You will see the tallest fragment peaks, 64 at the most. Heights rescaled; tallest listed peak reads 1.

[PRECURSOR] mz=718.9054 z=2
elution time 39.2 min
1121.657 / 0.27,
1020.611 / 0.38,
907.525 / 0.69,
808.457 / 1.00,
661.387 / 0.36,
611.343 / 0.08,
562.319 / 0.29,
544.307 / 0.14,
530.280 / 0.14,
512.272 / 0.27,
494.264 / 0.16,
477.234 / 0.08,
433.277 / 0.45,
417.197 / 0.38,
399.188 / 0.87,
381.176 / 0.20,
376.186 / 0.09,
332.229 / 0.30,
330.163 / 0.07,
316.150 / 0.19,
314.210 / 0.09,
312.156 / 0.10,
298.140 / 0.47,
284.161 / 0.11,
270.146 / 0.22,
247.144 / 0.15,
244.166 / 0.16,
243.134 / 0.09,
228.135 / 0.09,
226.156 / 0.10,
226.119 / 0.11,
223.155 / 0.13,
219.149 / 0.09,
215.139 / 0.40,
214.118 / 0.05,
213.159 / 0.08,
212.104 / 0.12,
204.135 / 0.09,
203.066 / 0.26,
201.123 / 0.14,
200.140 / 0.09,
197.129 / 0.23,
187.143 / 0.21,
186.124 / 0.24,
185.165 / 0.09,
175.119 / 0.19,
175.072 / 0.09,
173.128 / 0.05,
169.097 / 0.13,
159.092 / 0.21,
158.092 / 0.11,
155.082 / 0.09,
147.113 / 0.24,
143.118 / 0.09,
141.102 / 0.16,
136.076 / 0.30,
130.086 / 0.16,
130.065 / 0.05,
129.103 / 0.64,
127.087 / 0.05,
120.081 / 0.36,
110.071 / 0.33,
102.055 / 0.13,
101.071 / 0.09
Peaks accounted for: 147.113 -> y(1) +K, 332.229 -> y(2) +K[+57.0215], 433.277 -> y(3) +T, 562.319 -> y(4) +E, 661.387 -> y(5) +V, 808.457 -> y(6) +F, 907.525 -> y(7) +V, 1020.611 -> y(8) +L, 1121.657 -> y(9) +T, 203.066 -> b(2) +DS, 316.150 -> b(3) +L, 417.197 -> b(4) +T, 530.280 -> b(5) +L, 129.103 -> y(1)-H2O, 130.086 -> y(1)-NH3, 544.307 -> y(4)-H2O, 298.140 -> b(3)-H2O, 399.188 -> b(4)-H2O, 512.272 -> b(5)-H2O, 611.343 -> b(6)-H2O, 175.072 -> a(2), 173.128 -> int(SL-CO), 185.165 -> int(LV-CO), 187.143 -> int(LT-CO), 197.129 -> int(LT-H2O), 201.123 -> int(SL), 213.159 -> int(LV), 215.139 -> int(LT), 219.149 -> int(VF-CO), 247.144 -> int(VF), 312.156 -> int(VET-H2O), 330.163 -> int(VET), 376.186 -> int(FVE), 477.234 -> int(FVET), 102.055 -> E immonium, 120.081 -> F immonium
Call: DSLTLVFVETK[+57.0215]K
Est. probability: 75%
Measured neutral mass: 1435.796 Da

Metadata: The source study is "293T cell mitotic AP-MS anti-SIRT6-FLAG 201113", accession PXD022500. The biological material was derived from Homo sapiens. Sample conditions: strain: HEK293T; material: cells; treatment: paclitaxel (mitotic arrest); time: mitosis; medium: DMEM with 10% fetal bovine serum; extract: anti-FLAG immunoprecipitation, in-gel digest. The digestion used trypsin. These are HCD spectra acquired on Q Exactive HF.